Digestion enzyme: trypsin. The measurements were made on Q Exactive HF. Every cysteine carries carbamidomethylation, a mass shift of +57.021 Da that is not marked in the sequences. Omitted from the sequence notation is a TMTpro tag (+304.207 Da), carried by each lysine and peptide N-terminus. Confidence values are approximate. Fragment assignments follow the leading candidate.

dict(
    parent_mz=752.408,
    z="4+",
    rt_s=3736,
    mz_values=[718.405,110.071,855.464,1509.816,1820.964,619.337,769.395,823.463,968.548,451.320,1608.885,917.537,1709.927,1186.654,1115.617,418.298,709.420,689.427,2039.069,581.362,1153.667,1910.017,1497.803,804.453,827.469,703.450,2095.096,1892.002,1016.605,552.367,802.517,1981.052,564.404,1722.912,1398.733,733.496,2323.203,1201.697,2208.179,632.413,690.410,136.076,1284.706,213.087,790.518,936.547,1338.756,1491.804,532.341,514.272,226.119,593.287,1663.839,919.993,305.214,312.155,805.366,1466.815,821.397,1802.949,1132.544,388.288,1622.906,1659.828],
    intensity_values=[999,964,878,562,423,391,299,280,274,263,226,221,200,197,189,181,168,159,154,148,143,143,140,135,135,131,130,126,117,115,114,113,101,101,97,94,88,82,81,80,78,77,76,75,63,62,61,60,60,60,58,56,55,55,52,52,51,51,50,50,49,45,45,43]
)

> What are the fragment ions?
| m/z | ion |
|---|---|
| 718.405 | b5 |
| 110.071 | H immonium |
| 855.464 | b6 |
| 1509.816 | y10 |
| 1820.964 | y13 |
| 619.337 | b4 |
| 968.548 | b7 |
| 451.320 | y1 |
| 1608.885 | y11 |
| 917.537 | y5 |
| 1186.654 | b9 |
| 1115.617 | b8 |
| 689.427 | y3 |
| 2039.069 | y15 |
| 1153.667 | y7 |
| 1497.803 | b12 |
| 804.453 | y4 |
| 827.469 | a6 |
| 1892.002 | y14 |
| 1016.605 | y6 |
| 552.367 | y2 |
| 1722.912 | b14 |
| 1398.733 | b11 |
| 690.410 | a5 |
| 1284.706 | y8 |
| 213.087 | internal-PD |
| 1491.804 | y10-H2O |
| 226.119 | internal-PQ |
| 593.287 | internal-PQMHV |
| 305.214 | tag ion |
| 312.155 | internal-PDV |
| 1802.949 | y13-H2O |

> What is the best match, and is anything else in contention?
GGAEVHIFAPDVPQMHVIDHTK
P(correct): 99%
Also possible: none

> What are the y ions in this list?
y1, y2, y3, y4, y5, y6, y7, y8, y10, y11, y13, y14 and y15.

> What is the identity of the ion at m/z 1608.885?
The identity of the m/z 1608.885 peak is y11: the last 11 residues (VPQMHVIDHTK), charge 1+.

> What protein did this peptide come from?
ES1 protein homolog, mitochondrial (P56571), residues 71 to 92; number of other genes with the same peptide: 1.